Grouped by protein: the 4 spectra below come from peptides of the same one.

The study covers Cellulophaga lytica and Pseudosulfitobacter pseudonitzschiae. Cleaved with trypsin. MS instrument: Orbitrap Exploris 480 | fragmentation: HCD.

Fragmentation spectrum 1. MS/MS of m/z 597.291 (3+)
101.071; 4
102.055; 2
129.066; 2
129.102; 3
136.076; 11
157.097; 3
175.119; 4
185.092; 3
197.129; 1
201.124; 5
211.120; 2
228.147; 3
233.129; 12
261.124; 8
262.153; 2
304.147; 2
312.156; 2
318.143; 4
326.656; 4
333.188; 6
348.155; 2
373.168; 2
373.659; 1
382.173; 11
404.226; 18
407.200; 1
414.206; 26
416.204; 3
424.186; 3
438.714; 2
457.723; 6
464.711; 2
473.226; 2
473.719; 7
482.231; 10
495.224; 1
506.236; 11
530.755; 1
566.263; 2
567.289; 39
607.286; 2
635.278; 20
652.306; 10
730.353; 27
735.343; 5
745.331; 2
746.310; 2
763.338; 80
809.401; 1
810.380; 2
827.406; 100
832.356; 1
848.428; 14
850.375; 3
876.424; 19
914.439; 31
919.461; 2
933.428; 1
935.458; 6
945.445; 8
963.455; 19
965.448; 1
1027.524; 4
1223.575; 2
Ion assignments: 827.406 (y_7); 763.338 (b_6); 567.289 (y_5); 914.439 (y_8); 730.353 (y_6); 414.206 (y_7(2+)); 635.278 (b_5); 876.424 (b_7); 963.455 (b_8); 404.226 (y_4); 848.428 (a_7); 233.129 (internal-PY-CO); 382.173 (b_6(2+)); 136.076 (Imm-Y); 506.236 (b_4); 482.231 (b_8(2+)); 261.124 (internal-PY); 945.445 (b_8-H2O); 473.719 (b_8-NH3(2+)); 457.723 (y_8(2+)); 935.458 (a_8); 333.188 (y_3); 735.343 (a_6); 201.124 (internal-IS); 101.071 (Imm-Q); 318.143 (b_5(2+)); 175.119 (y_1); 1027.524 (y_9); 157.097 (internal-SP-CO); 424.186 (internal-PYY); 185.092 (internal-SP); 228.147 (b_2); 810.380 (y_7-NH3); 473.226 (b_8-H2O(2+)); 348.155 (internal-SPY); 438.714 (b_7(2+)); 1223.575 (b_10); 373.168 (b_6-H2O(2+)); 262.153 (y_2); 745.331 (b_6-H2O); 607.286 (a_5); 211.120 (b_2-NH3); 102.055 (Imm-E); 566.263 (internal-PYYAA); 746.310 (b_6-NH3); 809.401 (y_7-H2O); 530.755 (b_9(2+)); 495.224 (internal-PYYA); 373.659 (b_6-NH3(2+))
Peptide: ARYDEQISPYYAASR
Probability correct: 99%
Runners-up: none

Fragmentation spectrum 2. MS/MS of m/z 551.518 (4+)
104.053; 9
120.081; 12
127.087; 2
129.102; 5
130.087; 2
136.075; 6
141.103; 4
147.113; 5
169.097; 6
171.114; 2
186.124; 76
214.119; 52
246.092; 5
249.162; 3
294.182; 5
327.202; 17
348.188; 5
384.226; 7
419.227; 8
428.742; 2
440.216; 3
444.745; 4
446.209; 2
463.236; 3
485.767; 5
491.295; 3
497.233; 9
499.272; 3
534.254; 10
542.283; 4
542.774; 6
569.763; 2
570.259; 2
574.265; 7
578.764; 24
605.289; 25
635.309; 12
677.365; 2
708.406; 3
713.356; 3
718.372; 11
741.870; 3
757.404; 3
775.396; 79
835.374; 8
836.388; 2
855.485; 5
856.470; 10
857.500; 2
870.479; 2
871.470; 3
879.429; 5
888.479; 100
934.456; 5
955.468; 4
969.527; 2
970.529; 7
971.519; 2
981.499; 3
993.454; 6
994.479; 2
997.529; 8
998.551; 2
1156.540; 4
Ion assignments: 186.124 (b_2); 578.764 (y_10(2+)); 120.081 (Imm-F); 635.309 (y_11(2+)); 497.233 (y_9(2+)); 104.053 (Imm-M); 835.374 (b_8); 574.265 (b_5); 993.454 (y_9); 136.075 (Imm-Y); 169.097 (b_2-NH3); 879.429 (y_8); 934.456 (b_9); 1156.540 (y_10); 491.295 (y_4); 741.870 (y_14(2+)); 440.216 (y_8(2+)); 713.356 (y_13(2+)); 677.365 (y_6); 570.259 (y_10-NH3(2+)); 446.209 (b_4); 569.763 (y_10-H2O(2+))
Peptide: KGEMQFGGVIYNDSADKSTR
Probability correct: 99%
Runners-up: none
Another precursor seems to contribute: NVLGLADANSK, charge 2, m/z 551.30; its peaks: 147.113 (y_1); 214.119 (b_2); 327.202 (b_3); 348.188 (y_3); 384.226 (b_4); 419.227 (y_4); 534.254 (y_5); 605.289 (y_6); 718.372 (y_7); 775.396 (y_8); 888.479 (y_9)

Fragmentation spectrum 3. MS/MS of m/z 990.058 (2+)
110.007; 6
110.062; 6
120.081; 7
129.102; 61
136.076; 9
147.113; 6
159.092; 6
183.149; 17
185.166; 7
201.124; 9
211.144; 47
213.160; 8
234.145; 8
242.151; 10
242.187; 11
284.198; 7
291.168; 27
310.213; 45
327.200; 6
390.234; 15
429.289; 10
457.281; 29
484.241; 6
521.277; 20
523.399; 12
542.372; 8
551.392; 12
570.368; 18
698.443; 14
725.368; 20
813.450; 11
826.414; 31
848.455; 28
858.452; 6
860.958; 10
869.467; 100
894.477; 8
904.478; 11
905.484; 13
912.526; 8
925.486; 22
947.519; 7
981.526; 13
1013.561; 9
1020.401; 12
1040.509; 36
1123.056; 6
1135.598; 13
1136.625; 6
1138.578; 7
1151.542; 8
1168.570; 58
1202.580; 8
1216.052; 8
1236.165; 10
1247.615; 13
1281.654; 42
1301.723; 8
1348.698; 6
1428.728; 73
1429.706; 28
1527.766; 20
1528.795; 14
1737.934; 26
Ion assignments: 869.467 (y_16(2+)); 1428.728 (y_13); 129.102 (y_1-H2O); 1168.570 (y_11); 211.144 (internal-IP); 310.213 (internal-PLV); 1281.654 (y_12); 1040.509 (y_10); 826.414 (y_8); 457.281 (internal-PLVF); 291.168 (y_3); 1737.934 (y_16); 925.486 (y_9); 725.368 (y_7); 521.277 (y_5); 570.368 (internal-PLVFL); 183.149 (internal-IP-CO); 390.234 (y_4); 523.399 (a_5); 551.392 (b_5); 242.187 (b_2); 860.958 (y_16-NH3(2+)); 242.151 (internal-LQ); 201.124 (internal-VT); 1151.542 (y_11-NH3); 213.160 (internal-LV); 234.145 (y_2); 120.081 (Imm-F); 185.166 (internal-LV-CO); 147.113 (y_1)
Peptide: KIPLVFLQDVTGFMVGSK
Probability correct: 99%
Runners-up: none

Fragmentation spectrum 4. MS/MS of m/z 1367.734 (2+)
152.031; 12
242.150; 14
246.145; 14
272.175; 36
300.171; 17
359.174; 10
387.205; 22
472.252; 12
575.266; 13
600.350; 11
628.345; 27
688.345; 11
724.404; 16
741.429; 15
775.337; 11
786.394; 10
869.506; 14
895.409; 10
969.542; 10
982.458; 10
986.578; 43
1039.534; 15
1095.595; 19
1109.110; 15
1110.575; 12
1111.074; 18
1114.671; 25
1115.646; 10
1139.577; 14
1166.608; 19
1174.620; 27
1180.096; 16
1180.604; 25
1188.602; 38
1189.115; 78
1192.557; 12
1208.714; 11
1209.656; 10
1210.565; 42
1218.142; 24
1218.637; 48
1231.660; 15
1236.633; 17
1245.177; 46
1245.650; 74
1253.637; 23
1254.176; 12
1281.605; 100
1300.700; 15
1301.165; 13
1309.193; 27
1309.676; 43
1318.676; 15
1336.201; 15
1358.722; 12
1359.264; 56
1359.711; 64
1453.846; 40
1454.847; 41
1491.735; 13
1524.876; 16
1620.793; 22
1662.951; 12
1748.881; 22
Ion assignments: 1281.605 (b_12); 1218.637 (y_23(2+) 13C); 1245.177 (b_23(2+)); 986.578 (y_9); 1210.565 (b_11); 1454.847 (y_13 13C); 1453.846 (y_13); 1188.602 (b_22(2+)); 272.175 (a_2); 1309.193 (b_24(2+)); 1174.620 (y_22(2+)); 628.345 (internal-PFNLGV); 1180.604 (b_22-NH3(2+) 13C); 1114.671 (y_10); 1218.142 (y_23(2+)); 387.205 (b_3); 1620.793 (b_15); 1748.881 (b_16); 1111.074 (b_20(2+) 13C); 1236.633 (b_23-NH3(2+)); 300.171 (b_2); 1524.876 (y_14); 1180.096 (b_22-NH3(2+)); 1109.110 (y_21(2+)); 242.150 (internal-IQ); 246.145 (y_2); 575.266 (b_5); 1491.735 (b_14); 1192.557 (b_11-H2O); 1358.722 (parent-H2O(2+)); 1110.575 (b_20(2+)); 688.345 (b_6); 359.174 (internal-PFN); 969.542 (y_9-NH3)
Peptide: WISMGIEAANHAPIEKPFNLGVIQV
Probability correct: 90%
Runners-up: none

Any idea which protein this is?
Methylcrotonoyl-CoA carboxylase (Celly_2700, F0RAF4, Cellulophaga lytica).

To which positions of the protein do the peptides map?
KGEMQFGGVIYNDSADKSTR (345-364), KIPLVFLQDVTGFMVGSK (373-390), ARYDEQISPYYAASR (489-503), WISMGIEAANHAPIEKPFNLGVIQV (518-542).

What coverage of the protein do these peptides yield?
78 of 542 residues; coverage 14%.